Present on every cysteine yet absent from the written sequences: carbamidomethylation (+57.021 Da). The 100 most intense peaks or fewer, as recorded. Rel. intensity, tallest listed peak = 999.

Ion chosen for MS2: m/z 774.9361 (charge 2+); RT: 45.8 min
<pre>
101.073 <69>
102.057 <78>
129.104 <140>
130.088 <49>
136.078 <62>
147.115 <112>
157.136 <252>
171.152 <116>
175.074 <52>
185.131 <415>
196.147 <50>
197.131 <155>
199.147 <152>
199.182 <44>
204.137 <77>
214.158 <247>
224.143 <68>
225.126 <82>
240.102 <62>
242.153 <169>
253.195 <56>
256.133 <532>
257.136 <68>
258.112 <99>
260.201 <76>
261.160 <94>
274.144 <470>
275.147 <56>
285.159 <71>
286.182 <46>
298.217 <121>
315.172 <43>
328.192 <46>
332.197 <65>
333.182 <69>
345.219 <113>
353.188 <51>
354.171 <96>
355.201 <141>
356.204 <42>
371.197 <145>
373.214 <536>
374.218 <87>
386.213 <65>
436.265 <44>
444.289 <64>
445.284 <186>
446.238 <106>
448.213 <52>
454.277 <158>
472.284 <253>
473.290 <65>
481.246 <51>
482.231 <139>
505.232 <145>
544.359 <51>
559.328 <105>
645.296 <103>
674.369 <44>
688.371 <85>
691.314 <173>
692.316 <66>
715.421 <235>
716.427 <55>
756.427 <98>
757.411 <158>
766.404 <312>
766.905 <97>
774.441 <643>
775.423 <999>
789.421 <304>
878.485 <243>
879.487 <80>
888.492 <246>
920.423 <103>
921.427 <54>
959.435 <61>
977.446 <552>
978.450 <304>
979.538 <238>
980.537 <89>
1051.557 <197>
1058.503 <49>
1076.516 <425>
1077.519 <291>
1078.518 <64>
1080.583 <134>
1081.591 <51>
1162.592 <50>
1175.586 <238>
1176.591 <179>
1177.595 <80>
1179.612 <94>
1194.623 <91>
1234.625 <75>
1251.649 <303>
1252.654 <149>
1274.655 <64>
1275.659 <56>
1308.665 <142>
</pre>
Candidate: ALIGNTTYGNVGQLK 0.99
Chemical formula: C68H113N19O22
Intensity explained: 22%
Backbone bonds with an ion: 11 of 14
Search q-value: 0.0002
Protein's organism: Brochothrix thermosphacta
Order taken from the database: A1-L2, G9-N10, G12-Q13
Interpreted peaks: 147.115: y1; 260.201: y2; 445.284: y4; 544.359: y5; 715.421: y7; 878.485: y8; 979.538: y9; 1080.583: y10; 1194.623: y11; 1251.649: y12; 185.131: b2; 298.217: b3; 129.104: y1-H2O; 130.088: y1-NH3; 1234.625: y12-NH3; 157.136: a2; 285.159: internal-IGN; 101.073: imm(Q); 136.078: imm(Y); 716.427: y7 13C; 879.487: y8 13C; 980.537: y9 13C; 1081.591: y10 13C; 1252.654: y12 13C
Likely co-fragmented peptide: SSVVVVGTQWGDEGK (2+), giving 175.074: b2; 204.137: y2; 274.144: b3; 333.182: y3; 373.214: b4; 448.213: y4; 472.284: b5; 505.232: y5; 691.314: y6; 920.423: y8; 977.446: y9; 1076.516: y10; 1175.586: y11; 1274.655: y12

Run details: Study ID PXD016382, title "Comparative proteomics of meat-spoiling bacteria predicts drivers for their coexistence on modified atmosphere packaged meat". Sample conditions: material: bacterial cells; medium: meat simulation medium; time: exponential growth phase. Protein digestion was performed with trypsin. Precursors were fragmented using HCD; instrument: Q Exactive HF-X.